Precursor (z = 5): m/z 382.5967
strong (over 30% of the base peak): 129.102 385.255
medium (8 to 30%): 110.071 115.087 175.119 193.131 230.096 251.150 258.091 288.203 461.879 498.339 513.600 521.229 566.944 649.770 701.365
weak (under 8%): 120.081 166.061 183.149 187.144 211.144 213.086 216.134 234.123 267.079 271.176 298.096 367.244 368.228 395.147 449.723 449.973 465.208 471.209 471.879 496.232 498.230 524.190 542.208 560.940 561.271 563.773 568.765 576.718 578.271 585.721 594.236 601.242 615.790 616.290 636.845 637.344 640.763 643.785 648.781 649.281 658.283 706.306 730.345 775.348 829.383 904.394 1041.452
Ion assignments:
y1	175.12
y2	288.20
y3	385.26
y3++	193.13
y4	498.34
y10++	636.85
y11++	701.37
y12+++	513.60
y13+++	566.94
b2	211.14
b11++	706.31
b11+++	471.21
y2-NH3	271.18
y3-H2O	367.24
y3-NH3	368.23
a2	183.15
int SK	216.13
int PC[+57.0215]-CO	230.10
int PC[+57.0215]	258.09
int C[+57.0215]H	298.10
int PC[+57.0215]H	395.15
int PC[+57.0215]HE	524.19
imm H	110.07
y10++ isotope	637.34
Likeliest peptide: LPC[+57.0215]HENREC[+57.0215]SKLPLR
Confidence: firm, 99%
Theoretical neutral mass: 1907.9458 Da; Error: +0.7 ppm; From protein: Isoform C of Fibulin-1 (FBLN1, P23142-4); Position in protein: 571-585; Protein's organism: Homo sapiens; Precursor neutral mass: 1907.947 Da; Residues whose order the peaks leave open: L1-P2, N6-K11

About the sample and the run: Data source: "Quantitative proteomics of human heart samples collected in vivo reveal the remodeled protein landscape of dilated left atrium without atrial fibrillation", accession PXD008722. Material from Homo sapiens was analysed. Sample details: material: right atrium biopsy; clinical group: mitral valve regurgitation; fraction: 12. The proteins underwent trypsin digestion. Measured on Q Exactive (HCD).